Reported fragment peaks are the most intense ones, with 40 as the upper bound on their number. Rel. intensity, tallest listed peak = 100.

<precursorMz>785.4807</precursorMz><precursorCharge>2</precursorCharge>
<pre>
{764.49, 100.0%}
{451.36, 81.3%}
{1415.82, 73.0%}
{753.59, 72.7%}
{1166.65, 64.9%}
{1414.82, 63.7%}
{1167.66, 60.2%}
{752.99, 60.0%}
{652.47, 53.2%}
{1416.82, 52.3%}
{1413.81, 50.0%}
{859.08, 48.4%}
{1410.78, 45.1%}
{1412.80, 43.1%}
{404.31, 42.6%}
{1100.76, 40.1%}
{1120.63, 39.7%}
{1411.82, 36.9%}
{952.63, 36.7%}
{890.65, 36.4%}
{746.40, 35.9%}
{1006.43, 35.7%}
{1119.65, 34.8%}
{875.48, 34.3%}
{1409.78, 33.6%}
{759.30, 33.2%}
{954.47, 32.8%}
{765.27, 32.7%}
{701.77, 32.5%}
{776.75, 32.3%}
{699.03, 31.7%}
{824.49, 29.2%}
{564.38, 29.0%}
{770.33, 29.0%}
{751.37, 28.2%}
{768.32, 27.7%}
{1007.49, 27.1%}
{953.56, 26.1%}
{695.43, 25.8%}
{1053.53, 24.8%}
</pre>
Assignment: (tmtpro)-VTLQEMLK(tmtpro) (99%)
Mods: a TMTpro tag on the N-terminus and a TMTpro tag on K8; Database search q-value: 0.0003; Species: Homo sapiens; Measured neutral mass: 1568.947 Da; Residues whose order the peaks leave open: T2-L3
Peaks accounted for: 451.36 y1; 1166.65 y7; 1167.66 y7+i; 404.31 b1; 952.63 y5; 746.40 b4; 1006.43 b6; 1119.65 b7; 875.48 b5; 776.75 precursor-H2O^2; 824.49 y4; 564.38 y2; 1007.49 b6+i; 953.56 y5+i; 695.43 y3

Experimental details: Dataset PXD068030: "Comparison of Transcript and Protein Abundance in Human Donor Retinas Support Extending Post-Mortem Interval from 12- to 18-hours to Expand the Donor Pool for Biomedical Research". Sample species: Homo sapiens. Conditions of this sample: material: retina (macular punch inferior to fovea); mixed in multiplex: post-mortem interval 12 h and 18 h, 7 donors; fraction: high pH fraction 32% acetonitrile. Proteins were subjected to digestion with trypsin. Acquired on Orbitrap Eclipse with CID. Expect fragment mass errors of up to 0.5 m/z.